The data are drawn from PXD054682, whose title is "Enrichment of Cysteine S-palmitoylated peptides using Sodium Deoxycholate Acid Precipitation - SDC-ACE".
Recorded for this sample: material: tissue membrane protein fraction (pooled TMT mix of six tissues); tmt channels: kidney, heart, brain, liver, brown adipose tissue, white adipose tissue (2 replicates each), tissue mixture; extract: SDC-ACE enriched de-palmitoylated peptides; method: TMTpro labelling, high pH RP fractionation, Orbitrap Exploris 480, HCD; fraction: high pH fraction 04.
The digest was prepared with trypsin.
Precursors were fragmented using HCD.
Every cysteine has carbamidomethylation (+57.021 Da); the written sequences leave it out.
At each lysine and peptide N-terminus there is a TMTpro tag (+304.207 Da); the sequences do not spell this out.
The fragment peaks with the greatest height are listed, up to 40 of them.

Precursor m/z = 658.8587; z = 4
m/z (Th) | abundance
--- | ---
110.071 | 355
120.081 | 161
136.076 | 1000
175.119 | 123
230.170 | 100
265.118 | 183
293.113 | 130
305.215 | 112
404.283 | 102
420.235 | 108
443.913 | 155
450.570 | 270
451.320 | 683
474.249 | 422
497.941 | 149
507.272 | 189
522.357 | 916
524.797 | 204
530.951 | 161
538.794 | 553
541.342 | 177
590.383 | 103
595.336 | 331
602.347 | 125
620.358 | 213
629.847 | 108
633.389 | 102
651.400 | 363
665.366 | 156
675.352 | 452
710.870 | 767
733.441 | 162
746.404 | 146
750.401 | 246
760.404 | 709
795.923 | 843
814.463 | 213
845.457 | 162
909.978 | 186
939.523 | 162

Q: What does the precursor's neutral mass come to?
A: By the relation M = (m/z − 1.00728) × 4, M is 2631.406 Da.

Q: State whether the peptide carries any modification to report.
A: Reportable modification: yes; deamidation on N4.

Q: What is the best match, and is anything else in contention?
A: VHPN[Deamidated]SVHICAVAVEYEAK (highly likely, 85%) / something else (less likely, 15%)

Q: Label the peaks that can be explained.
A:
| m/z | ion |
|---|---|
| 110.071 | imm(H) |
| 136.076 | imm(Y) |
| 265.118 | int(EY-CO) |
| 293.113 | int(EY) |
| 305.215 | whole tag |
| 404.283 | b1 |
| 450.570 | b9+++ |
| 451.320 | y1 |
| 474.249 | b10+++ |
| 507.272 | b11+++ |
| 522.357 | y2 |
| 530.951 | b12+++ |
| 538.794 | b7++ |
| 541.342 | b2 |
| 595.336 | b8++ |
| 633.389 | y3-H2O |
| 651.400 | y3 |
| 675.352 | b9++ |
| 710.870 | b10++ |
| 760.404 | b11++ |
| 795.923 | b12++ |
| 814.463 | y4 |
| 845.457 | b13++ |
| 909.978 | b14++ |
| 939.523 | b6 |